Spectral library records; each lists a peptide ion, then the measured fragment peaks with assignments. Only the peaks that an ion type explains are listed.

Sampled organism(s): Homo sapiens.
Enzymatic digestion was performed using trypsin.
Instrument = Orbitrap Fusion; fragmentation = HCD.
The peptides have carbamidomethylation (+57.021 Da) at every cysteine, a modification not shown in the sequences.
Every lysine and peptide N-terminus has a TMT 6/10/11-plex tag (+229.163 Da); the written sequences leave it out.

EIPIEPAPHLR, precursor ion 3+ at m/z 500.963
<pre>
• 141.102:124 internal-PA-CO
• 158.093:13 y(1)-NH3
• 169.097:71 internal-PA
• 175.119:129 y(1)
• 183.149:42 internal-IP-CO
• 207.124:29 internal-PH-CO
• 211.145:26 internal-IP
• 213.134:48 y(3)++
• 230.170:92 whole tag
• 235.119:161 internal-PH
• 251.150:18 internal-HL
• 261.661:138 y(4)++
• 271.177:10 y(2)-NH3
• 288.204:62 y(2)
• 306.154:13 internal-APH
• 331.216:55 a(1)
• 345.708:26 y(6)++
• 348.203:19 internal-PHL
• 359.212:296 b(1)
• 401.223:28 y(7)-H2O++
• 403.208:27 internal-PAPH
• 408.237:56 y(3)-NH3
• 425.261:73 y(3)
• 444.302:110 a(2)
• 472.297:1000 b(2)
• 505.286:100 y(4)-NH3
• 522.314:362 y(4)
• 569.350:115 b(3)
• 576.329:18 y(5)-NH3
• 593.351:97 y(5)
• 654.437:86 a(4)
• 673.376:39 y(6)-NH3
• 682.433:204 b(4)
• 690.405:473 y(6)
• 801.439:47 y(7)-H2O
• 811.477:90 b(5)
• 819.449:52 y(7)
</pre>
Chance of being right: 99%

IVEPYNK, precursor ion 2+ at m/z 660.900
<pre>
• 136.075:83 Y immonium
• 230.169:1000 whole tag
• 315.258:193 a(1)
• 343.253:283 b(1)
• 375.166:20 internal-PYN
• 376.274:228 y(1)
• 414.326:34 a(2)
• 442.322:167 b(2)
• 473.291:26 y(2)-NH3
• 490.318:204 y(2)
• 543.371:60 a(3)
• 571.363:232 b(3)
• 651.899:16 parent-H2O++
• 652.389:19 parent-NH3++
• 653.378:41 y(3)
• 668.421:16 b(4)
• 750.433:417 y(4)
• 831.480:24 b(5)
• 861.458:47 y(5)-H2O
• 879.476:91 y(5)
• 945.518:27 b(6)
• 978.543:122 y(6)
</pre>
Chance of being right: 99%